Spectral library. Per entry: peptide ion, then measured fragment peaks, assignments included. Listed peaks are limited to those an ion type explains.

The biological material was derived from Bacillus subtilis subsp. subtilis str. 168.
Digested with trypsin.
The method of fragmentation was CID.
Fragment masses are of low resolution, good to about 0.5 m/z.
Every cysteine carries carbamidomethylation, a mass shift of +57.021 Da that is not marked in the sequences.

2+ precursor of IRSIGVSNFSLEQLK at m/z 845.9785
370.32	15	y3-H2O
371.27	29	y3-NH3
388.30	22	y3
470.40	20	b4
499.39	15	a5 or y4-H2O
517.32	16	y4
527.35	16	b5
626.43	52	b6
627.53	18	b6 13C
652.54	17	b12^2
713.49	16	b7
716.61	17	b13^2
717.46	36	y6
718.52	19	y6 13C
773.16	32	b14^2
789.76	23	y14^2
827.61	21	b8
837.31	61	p-H2O^2
946.65	26	a9
974.54	57	b9
975.58	32	b9 13C
1043.70	14	b10-H2O
1044.54	18	b10-NH3
1061.66	44	b10
1062.68	14	b10 13C
1065.62	37	y9
1066.63	26	y9 13C
1146.70	19	y10-H2O or a11
1174.81	46	b11
1175.77	33	b11 13C
1221.80	27	y11
1222.83	13	y11 13C
1275.82	17	a12
1303.78	100	b12
1304.88	61	b12 13C
1404.81	14	y13-NH3
1421.87	18	y13
1431.87	69	b13
1432.89	53	b13 13C
1516.96	17	a14
1544.86	42	b14
1545.80	36	b14 13C
Confidence: 99%